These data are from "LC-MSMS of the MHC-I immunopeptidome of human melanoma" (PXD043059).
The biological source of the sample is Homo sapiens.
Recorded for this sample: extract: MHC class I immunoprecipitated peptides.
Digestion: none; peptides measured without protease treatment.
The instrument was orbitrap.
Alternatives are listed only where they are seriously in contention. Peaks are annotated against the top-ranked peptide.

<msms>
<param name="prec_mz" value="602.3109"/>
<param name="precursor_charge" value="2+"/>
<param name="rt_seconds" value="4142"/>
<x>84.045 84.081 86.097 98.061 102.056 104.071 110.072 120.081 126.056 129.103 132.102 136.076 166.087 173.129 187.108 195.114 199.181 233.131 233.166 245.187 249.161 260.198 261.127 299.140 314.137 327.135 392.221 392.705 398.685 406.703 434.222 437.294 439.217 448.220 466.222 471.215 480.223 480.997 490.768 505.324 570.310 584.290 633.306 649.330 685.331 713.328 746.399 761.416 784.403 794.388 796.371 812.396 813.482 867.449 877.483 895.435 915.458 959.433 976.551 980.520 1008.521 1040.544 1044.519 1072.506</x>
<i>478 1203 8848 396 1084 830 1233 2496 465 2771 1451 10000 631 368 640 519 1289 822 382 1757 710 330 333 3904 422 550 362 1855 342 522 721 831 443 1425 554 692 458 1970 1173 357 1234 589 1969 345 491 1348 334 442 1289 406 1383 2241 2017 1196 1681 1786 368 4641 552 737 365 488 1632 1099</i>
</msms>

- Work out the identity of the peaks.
  y1 +I 132.102, y2 +L 245.187, y3 +M[+15.9949] 392.221, y7 877.483, y8 +Y 1040.544, b2 +YY 327.135, b4 +TR 584.290, b5 +E 713.328, b6 +V 812.396, b6(2+) 406.703, b7 +M[+15.9949] 959.433, b7(2+) 480.223, b8 +L 1072.506, y7-CH4SO 813.482, y8-CH4SO 976.551, b6-H2O 794.388, b7-CH4SO 895.435, b7-H2O(2+) 471.215, b8-CH4SO 1008.521, a2 299.140, a5 685.331, a6 784.403, a8 1044.519, prec-CH4SO(2+) 570.310, internal M[+15.9949]L-CO 233.131, internal M[+15.9949]L 261.127, imm. E-H2O 84.045, imm. L/I 86.097, imm. E 102.056, imm. Y 136.076

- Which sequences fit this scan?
  YYTREVM[+15.9949]LI
Estimated probability: 99%

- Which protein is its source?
  Splicing factor 3B subunit 1 (SF3B1, O75533), residues 764 to 772.